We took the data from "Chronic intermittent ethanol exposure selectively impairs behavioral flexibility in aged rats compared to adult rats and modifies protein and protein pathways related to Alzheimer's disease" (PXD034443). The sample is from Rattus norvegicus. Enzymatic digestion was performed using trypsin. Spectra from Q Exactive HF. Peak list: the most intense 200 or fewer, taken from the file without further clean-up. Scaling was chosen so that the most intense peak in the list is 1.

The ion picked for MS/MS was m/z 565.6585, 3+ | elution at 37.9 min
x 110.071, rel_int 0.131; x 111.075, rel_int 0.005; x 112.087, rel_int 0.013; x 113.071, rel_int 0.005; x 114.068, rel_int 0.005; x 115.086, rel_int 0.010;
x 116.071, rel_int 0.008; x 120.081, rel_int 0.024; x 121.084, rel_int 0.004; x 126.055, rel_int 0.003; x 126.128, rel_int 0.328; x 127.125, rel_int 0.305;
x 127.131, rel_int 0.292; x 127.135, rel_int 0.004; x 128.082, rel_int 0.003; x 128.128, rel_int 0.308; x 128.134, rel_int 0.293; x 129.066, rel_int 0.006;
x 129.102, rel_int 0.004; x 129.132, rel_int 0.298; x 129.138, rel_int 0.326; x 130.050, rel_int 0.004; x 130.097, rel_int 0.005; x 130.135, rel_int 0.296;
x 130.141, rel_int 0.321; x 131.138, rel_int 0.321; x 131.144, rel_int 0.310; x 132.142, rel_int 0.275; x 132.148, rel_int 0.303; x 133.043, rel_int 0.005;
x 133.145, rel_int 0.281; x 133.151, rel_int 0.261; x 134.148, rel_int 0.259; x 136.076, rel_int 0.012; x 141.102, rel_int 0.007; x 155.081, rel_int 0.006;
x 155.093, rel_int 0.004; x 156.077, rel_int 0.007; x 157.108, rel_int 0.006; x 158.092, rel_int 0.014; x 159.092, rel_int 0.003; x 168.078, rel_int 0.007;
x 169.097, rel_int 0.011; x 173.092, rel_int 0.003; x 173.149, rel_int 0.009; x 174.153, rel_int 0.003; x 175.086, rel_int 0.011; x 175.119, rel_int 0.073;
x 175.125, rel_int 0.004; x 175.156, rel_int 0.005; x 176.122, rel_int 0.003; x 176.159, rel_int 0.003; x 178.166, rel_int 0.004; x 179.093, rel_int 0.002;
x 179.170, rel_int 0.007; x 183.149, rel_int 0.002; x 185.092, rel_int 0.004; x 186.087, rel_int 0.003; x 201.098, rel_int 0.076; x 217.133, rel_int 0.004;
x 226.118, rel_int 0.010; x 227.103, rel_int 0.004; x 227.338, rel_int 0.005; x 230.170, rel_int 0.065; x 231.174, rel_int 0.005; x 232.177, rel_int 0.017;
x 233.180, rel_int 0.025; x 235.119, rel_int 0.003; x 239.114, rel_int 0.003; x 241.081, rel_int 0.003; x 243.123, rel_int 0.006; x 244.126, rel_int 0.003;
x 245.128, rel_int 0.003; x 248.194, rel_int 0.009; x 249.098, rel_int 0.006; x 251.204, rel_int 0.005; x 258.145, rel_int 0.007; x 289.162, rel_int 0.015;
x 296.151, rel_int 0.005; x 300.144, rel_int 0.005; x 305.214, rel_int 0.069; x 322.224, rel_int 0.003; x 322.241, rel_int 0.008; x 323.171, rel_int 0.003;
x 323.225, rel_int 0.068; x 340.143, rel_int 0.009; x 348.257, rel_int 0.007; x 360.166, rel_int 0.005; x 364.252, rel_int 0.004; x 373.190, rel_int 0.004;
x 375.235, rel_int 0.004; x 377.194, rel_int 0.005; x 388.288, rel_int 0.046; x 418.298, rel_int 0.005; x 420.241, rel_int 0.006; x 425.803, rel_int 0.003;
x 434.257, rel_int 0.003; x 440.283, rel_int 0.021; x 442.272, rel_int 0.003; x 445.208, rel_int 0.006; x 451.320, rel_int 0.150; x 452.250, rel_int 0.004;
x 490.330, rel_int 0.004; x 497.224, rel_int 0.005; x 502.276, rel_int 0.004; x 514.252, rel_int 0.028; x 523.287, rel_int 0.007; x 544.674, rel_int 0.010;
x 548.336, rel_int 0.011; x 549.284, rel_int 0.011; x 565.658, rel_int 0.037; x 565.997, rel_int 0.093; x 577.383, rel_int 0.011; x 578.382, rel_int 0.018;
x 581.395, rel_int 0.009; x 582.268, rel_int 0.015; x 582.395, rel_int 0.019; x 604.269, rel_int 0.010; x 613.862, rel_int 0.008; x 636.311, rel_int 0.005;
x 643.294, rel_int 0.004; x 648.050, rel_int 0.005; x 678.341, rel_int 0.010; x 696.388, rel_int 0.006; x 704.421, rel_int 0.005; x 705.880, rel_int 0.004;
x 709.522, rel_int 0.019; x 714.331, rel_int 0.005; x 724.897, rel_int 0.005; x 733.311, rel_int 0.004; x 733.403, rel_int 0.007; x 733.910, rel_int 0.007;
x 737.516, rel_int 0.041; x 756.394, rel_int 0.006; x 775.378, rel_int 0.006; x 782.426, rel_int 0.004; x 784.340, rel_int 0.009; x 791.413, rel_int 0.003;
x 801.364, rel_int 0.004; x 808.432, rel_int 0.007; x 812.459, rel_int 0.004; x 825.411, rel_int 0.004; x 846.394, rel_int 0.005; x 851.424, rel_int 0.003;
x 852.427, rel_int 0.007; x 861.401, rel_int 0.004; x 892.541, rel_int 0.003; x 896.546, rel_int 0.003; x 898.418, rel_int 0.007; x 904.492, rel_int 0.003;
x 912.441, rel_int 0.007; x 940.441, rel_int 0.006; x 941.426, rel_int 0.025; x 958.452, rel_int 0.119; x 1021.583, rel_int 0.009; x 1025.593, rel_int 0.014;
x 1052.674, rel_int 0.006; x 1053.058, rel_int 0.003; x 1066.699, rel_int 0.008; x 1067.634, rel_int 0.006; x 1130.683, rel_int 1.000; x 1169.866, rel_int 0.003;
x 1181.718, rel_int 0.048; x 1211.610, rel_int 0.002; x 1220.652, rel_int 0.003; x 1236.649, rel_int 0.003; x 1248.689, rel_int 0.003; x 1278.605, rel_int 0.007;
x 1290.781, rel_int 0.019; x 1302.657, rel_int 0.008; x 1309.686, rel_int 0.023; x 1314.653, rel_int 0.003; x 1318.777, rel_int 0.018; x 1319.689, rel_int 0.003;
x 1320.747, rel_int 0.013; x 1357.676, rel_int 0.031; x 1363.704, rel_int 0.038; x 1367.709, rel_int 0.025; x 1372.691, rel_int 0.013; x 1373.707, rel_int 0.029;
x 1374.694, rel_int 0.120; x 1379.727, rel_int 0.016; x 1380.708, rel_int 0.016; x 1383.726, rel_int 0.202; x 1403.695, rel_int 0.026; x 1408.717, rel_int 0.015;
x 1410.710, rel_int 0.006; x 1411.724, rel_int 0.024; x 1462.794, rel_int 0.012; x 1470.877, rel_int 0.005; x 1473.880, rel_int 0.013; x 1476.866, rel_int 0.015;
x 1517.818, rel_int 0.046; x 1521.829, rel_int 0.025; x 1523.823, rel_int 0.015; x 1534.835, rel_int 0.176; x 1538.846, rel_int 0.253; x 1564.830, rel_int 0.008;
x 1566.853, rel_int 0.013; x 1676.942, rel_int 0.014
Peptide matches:
1. [+304.2071]-K[+304.2071]PFAEHW[+15.9949]R (confidence 50%)
Measured neutral mass: 1693.954 Da
Identified fragments:
110.071: imm(H)
111.075: imm(H) 13C
112.087: imm(R-NH3)
120.081: imm(F)
121.084: imm(F) 13C
126.128: reporter
127.125: reporter
127.131: reporter
127.135: reporter
128.128: reporter
128.134: reporter
129.132: reporter
129.138: reporter
130.135: reporter
130.141: reporter
131.138: reporter
131.144: reporter
132.142: reporter
132.148: reporter
133.145: reporter
133.151: reporter
134.148: reporter
157.108: y1-H2O
158.092: y1-NH3
159.092: imm(W)
175.119: y1
176.122: y1 13C
305.214: tag ion
360.166: y2-NH3
377.194: y2
497.224: y3-NH3
514.252: y3
565.658: precursor^3
643.294: y4
709.522: a1
714.331: y5
737.516: b1
861.401: y6
940.441: y7-H2O
941.426: y7-NH3
958.452: y7
1052.674: b4
1181.718: b5
1290.781: a6
1318.777: b6